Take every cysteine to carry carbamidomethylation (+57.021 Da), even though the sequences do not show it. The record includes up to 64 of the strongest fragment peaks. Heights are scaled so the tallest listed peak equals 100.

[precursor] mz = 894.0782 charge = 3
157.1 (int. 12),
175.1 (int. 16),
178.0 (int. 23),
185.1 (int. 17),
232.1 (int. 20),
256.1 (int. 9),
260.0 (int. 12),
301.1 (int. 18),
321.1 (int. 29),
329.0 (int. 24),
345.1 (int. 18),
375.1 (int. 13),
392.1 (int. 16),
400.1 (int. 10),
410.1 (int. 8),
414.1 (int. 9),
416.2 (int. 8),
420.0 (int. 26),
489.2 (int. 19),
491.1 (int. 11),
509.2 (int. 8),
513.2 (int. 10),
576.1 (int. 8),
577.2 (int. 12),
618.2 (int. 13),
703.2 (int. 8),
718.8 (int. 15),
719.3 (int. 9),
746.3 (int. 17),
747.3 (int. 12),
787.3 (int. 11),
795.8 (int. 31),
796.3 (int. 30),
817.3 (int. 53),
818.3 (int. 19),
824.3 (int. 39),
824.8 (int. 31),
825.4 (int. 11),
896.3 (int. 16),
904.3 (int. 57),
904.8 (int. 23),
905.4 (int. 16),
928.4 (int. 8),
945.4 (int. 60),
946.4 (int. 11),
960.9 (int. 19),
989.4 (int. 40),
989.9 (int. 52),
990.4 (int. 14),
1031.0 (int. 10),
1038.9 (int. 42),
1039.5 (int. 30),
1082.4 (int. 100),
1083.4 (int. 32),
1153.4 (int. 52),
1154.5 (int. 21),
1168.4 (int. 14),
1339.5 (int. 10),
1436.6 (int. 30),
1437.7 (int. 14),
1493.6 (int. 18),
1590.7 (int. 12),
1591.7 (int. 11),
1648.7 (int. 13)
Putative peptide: LACCVVGLCGPGPWAHQAQENAER [99%]
PTMs: only the fixed ones
Elemental formula: C112H174N36O35S3
Explained intensity: 61%
Backbone bonds with an ion: 20 of 23
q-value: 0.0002
Measured neutral mass: 2679.213 Da
Stretches of unproven order: L1-A2, C4-V5, A22-E23
Annotation: y1 175.1, y3 375.1, y4 489.2, y5 618.2, y6 746.3, y7 817.3, y8 945.4, y9 1082.4, y10++ 577.2, y11 1339.5, y12 1436.6, y12++ 718.8, y13 1493.6, y14 1590.7, y14++ 795.8, y15++ 824.3, y16++ 904.3, y17++ 960.9, y18++ 989.9, y19++ 1038.9, y21++ 1168.4, b2 185.1, b3 345.1, b6 703.2, y8-NH3 928.4, a2 or y1-H2O 157.1, y10 or b21++ 1153.4, y7 M+1 818.3, y8 M+1 946.4, y9 M+1 1083.4, y12 M+1 1437.7, y14 M+1 1591.7

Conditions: Proteolysis: trypsin. Fragmentation | HCD. Fragment m/z values are accurate only to about 0.5.